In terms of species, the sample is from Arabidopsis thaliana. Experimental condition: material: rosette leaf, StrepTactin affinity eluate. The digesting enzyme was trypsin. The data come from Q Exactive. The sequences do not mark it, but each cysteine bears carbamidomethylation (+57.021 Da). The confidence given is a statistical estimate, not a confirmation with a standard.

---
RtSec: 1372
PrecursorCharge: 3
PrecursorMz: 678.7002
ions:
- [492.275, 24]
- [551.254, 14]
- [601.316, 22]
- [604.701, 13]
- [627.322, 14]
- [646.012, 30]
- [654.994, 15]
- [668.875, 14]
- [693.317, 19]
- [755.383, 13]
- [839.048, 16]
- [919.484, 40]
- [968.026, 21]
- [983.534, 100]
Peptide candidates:
  VPSNSNVGPAKPALTPEEVK | 0.90
Elemental formula: C89H148N24O30 | Precursor mass error: -0.3 ppm | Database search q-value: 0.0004 | Precursor neutral mass: 2033.079 Da
Peak labels:
y9(2+) 492.275
y5 601.316
y13(2+) 668.875
b8 755.383
y18(2+) 919.484
y19(2+) 968.026
y9 983.534